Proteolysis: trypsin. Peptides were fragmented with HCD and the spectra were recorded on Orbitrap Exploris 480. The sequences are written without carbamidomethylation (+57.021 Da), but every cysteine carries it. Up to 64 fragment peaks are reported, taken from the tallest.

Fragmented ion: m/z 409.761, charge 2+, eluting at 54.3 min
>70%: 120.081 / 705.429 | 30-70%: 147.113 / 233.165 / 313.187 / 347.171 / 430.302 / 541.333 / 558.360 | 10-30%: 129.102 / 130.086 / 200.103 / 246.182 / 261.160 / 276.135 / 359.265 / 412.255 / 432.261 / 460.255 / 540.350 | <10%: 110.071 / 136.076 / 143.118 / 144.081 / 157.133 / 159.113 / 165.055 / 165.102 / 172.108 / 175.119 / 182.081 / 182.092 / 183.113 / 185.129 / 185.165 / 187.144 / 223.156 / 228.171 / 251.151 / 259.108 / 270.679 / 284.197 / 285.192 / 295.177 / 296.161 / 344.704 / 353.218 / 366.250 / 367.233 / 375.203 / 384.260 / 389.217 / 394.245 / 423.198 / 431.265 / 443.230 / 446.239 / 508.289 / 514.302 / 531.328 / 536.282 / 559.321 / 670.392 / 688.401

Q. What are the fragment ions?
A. y6 (705.43) | Imm-F (120.08) | a2 (233.17) | y5 (558.36) | int(FQA) (347.17) | y4 (430.30) | y5-NH3 (541.33) | int(QAL) (313.19) | y1 (147.11) | int(FQ) (276.14) | y2 (246.18) | b4 (460.26) | y3 (359.27) | y1-H2O (129.10) | int(QA) (200.10) | y1-NH3 (130.09) | int(QALV) (412.26) | b2 (261.16) | a4 (432.26) | int(AL) (185.13) | int(ALV) (284.20) | b3 (389.22) | y2-H2O (228.17) | y6 2+ (353.22) | b4-NH3 (443.23) | int(QA-CO) (172.11) | y6-NH3 2+ (344.70) | int(AL-CO) (157.13) | y6-NH3 (688.40)

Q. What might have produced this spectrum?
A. IFQALVK
How sure: 99%

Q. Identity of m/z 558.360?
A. The signal at m/z 558.360 is annotated y5: the last 5 residues (QALVK), charge 1+.

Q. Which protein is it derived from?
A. PceT protein (pceT, Q6EXA6), residues 182 to 188 (not unique: other genes encoding it, 1).